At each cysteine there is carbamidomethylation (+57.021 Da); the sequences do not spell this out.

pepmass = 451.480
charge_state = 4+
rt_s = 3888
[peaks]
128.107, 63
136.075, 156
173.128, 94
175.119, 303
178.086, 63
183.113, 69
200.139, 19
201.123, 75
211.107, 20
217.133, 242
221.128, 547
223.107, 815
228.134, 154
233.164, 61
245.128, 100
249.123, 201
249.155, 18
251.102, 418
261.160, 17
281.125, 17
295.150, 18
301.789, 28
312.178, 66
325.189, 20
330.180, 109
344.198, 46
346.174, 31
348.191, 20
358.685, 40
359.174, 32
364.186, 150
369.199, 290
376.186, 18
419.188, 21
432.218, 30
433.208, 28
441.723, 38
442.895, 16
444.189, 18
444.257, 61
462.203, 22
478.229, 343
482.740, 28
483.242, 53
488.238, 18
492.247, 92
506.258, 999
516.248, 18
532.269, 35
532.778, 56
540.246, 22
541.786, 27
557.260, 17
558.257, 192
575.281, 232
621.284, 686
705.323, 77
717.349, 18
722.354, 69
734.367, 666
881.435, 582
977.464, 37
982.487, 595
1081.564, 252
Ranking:
  SYINPFVTFLDHGHR [99%]
Mods: none; Formula: C84H119N23O22; Monoisotopic mass: 1801.8900 Da; Explained intensity: 90%; Protein's organism: Sordaria macrospora
Explained peaks: 175.119 y1 | 312.178 y2 | 369.199 y3 | 506.258 y4 | 621.284 y5 | 734.367 y6 | 881.435 y7 | 982.487 y8 | 251.102 b2 | 364.186 b3 | 478.229 b4 | 575.281 b5 | 722.354 b6 | 295.150 y2-17 | 717.349 y6-17 | 358.685 y6-18^2 | 359.174 y6-17^2 | 432.218 y7-18^2 | 482.740 y8-18^2 | 532.269 y9-18^2 | 346.174 b3-18 | 558.257 b5-17 | 705.323 b6-17 | 223.107 a2 | 173.128 internal VT-28 | 183.113 internal VT-18 | 200.139 internal IN-28 | 201.123 internal VT | 217.133 internal PF-28 | 221.128 internal TF-28 | 228.134 internal IN | 233.164 internal FL-28 | 245.128 internal PF | 249.123 internal TF | 261.160 internal FL | 325.189 internal INP | 330.180 internal FVT-18 | 344.198 internal PFV | 348.191 internal FVT | 376.186 internal FLD | 136.075 immonium Y

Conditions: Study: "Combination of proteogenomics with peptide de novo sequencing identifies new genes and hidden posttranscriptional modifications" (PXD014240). Organism of origin: Sordaria macrospora. Sample details: strain: R19027 (wild type); genotype: wild type; genome: PRJNA391581; material: mycelium; time: 7 days; medium: BMM liquid medium; method: trypsin digestion, pH 8. Cleavage enzyme: trypsin.